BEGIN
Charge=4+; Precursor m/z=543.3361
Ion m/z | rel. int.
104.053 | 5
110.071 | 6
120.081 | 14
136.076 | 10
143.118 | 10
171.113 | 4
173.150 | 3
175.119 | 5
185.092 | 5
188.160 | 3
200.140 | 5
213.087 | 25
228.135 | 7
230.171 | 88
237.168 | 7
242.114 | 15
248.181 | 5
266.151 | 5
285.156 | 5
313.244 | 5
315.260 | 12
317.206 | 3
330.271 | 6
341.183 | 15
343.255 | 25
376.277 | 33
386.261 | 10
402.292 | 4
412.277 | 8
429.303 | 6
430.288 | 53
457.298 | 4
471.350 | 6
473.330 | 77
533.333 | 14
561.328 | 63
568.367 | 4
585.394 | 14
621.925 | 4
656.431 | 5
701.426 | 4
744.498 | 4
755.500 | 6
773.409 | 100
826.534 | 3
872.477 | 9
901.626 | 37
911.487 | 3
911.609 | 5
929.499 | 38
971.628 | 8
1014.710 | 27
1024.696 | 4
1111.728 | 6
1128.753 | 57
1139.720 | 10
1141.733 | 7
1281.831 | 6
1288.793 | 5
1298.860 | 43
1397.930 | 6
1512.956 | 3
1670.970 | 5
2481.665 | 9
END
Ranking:
- [TMT6plex]-ISMPDVGLNLK[TMT6plex]APK[TMT6plex] - confident
Calculated monoisotopic mass: 2169.3164 Da
Bonds covered: 12 of 13
Protein match: Neuroblast differentiation-associated protein AHNAK (AHNAK, Q09666)
Position in protein: 1579-1592
Stretches of unproven order: K11-A12
Ion assignments: 773.409 b5; 230.171 cleaved tag; 473.330 y2; 561.328 b3; 1128.753 y6; 430.288 b2; 1298.860 y8; 929.499 b7; 901.626 y4; 376.277 y1; 1014.710 y5; 213.087 internal PD; 343.255 b1; 533.333 a3; 585.394 internal NLK[TMT6plex]; 315.260 a1; 143.118 internal GL-CO; 872.477 b6; 412.277 b2-H2O; 228.135 internal LN; 237.168 y2^2; 1281.831 y8-NH3; 1111.728 y6-NH3; 471.350 internal LK[TMT6plex]; 429.303 internal K[TMT6plex]A; 1397.930 y9; 185.092 internal PD-CO; 104.053 immonium M; 285.156 internal GLN; 656.431 internal NLK[TMT6plex]A; 200.140 internal LN-CO; 171.113 internal GL; 402.292 a2; 1512.956 y10; 911.487 b7-H2O

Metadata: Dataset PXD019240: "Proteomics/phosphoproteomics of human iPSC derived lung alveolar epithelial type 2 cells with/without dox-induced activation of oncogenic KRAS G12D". Sample: Homo sapiens. The peptides come from proteins digested with trypsin. Spectra were acquired on Q Exactive HF-X. These are deconvoluted peaks, so an ion of higher charge, the precursor included, can appear at its 1+ m/z.